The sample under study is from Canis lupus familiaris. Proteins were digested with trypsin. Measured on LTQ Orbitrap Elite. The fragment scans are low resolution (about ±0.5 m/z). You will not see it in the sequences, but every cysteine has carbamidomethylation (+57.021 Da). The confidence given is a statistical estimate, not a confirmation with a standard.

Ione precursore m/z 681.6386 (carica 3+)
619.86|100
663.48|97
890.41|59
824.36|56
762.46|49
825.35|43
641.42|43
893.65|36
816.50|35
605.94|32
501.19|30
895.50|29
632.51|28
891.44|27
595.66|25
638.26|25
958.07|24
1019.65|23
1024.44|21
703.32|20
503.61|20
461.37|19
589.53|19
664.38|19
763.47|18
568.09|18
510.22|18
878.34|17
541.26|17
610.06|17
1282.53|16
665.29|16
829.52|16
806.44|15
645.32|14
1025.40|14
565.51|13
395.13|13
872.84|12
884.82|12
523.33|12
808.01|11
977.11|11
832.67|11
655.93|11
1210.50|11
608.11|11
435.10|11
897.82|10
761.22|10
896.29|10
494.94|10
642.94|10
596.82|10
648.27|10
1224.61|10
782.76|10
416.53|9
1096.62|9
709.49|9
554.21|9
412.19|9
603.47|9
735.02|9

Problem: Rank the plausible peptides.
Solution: ADAHQDGEAEEGAVSDGEKK (prob. 0.99)

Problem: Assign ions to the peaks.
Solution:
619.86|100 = y18^3
663.48|97 = y6
890.41|59 = y9
824.36|56 = b8
762.46|49 = y7
825.35|43 = unknown
641.42|43 = b13^2
893.65|36 = y17^2
816.50|35 = unknown
605.94|32 = b12^2
501.19|30 = unknown
895.50|29 = b9
632.51|28 = unknown
891.44|27 = y9+i
595.66|25 = unknown
638.26|25 = b6
958.07|24 = unknown
1019.65|23 = y10
1024.44|21 = b10
703.32|20 = y14^2
503.61|20 = unknown
461.37|19 = y4
589.53|19 = unknown
664.38|19 = y6+i
763.47|18 = y7+i
568.09|18 = unknown
510.22|18 = y10^2
878.34|17 = b9-NH3
541.26|17 = unknown
610.06|17 = unknown
1282.53|16 = unknown
665.29|16 = unknown
829.52|16 = unknown
806.44|15 = b8-H2O
645.32|14 = unknown
1025.40|14 = b10+i
565.51|13 = unknown
395.13|13 = b4
872.84|12 = unknown
884.82|12 = unknown
523.33|12 = b5
808.01|11 = unknown
977.11|11 = unknown
832.67|11 = unknown
655.93|11 = unknown
1210.50|11 = b12
608.11|11 = unknown
435.10|11 = unknown
897.82|10 = unknown
761.22|10 = y15^2
896.29|10 = unknown
494.94|10 = unknown
642.94|10 = unknown
596.82|10 = unknown
648.27|10 = unknown
1224.61|10 = unknown
782.76|10 = unknown
416.53|9 = unknown
1096.62|9 = unknown
709.49|9 = unknown
554.21|9 = unknown
412.19|9 = unknown
603.47|9 = unknown
735.02|9 = unknown

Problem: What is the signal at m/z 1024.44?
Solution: Assignment for m/z 1024.44: b10, i.e. the first 10 residues (ADAHQDGEAE), charge 1+.